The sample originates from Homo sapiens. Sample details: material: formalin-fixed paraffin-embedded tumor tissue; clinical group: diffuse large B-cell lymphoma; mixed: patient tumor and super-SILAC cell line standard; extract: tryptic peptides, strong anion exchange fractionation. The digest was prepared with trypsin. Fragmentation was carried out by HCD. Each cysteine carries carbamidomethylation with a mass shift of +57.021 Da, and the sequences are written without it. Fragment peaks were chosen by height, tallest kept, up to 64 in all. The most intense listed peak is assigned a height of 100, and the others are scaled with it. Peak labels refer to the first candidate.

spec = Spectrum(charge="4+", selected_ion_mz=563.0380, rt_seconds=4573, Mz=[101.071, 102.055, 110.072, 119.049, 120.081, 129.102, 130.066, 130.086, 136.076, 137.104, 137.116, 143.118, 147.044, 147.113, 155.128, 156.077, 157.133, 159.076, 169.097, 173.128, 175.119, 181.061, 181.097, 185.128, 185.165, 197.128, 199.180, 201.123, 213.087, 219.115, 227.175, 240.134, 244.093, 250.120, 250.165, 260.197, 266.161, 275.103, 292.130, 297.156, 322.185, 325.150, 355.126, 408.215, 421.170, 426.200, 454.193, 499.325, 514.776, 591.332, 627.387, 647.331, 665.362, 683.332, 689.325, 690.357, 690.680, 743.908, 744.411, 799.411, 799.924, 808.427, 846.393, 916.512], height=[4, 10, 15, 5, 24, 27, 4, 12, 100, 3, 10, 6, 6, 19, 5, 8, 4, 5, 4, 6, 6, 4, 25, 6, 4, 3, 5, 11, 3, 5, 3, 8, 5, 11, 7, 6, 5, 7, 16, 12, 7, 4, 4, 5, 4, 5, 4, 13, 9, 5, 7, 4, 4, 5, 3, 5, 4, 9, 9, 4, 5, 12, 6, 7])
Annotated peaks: 147.113 is y1+; 260.197 is y2+; 499.325 is y5+; 250.165 is y5++; 627.387 is y7+; 916.512 is y10+; 591.332 is y12++; 743.908 is y15++; 808.427 is y16++; 292.130 is b2+; 421.170 is b3+; 129.102 is y1-H2O+; 130.086 is y1-NH3+; 799.411 is y16-H2O++; 275.103 is b2-NH3+; 157.133 is int AI-CO; 159.076 is int SA; 169.097 is int AP; 185.128 is int AI; 219.115 is int AF; 240.134 is int APA; 244.093 is int EGG; 266.161 is int HK; 297.156 is int GAPA; 101.071 is Imm-Q; 102.055 is Imm-E; 110.072 is Imm-H; 120.081 is Imm-F; 136.076 is Imm-Y; 744.411 is y15++ isotope
Likeliest peptide: YQEGGVESAFHKTSTGAPAAIK
Probability correct: 90%
Close rivals: none in contention
PTMs: none
Formula: C99H153N27O33
Precursor error: +4.7 ppm
From protein: Macrophage-capping protein (CAPG, P40121)
Location: 116-137
Species: Homo sapiens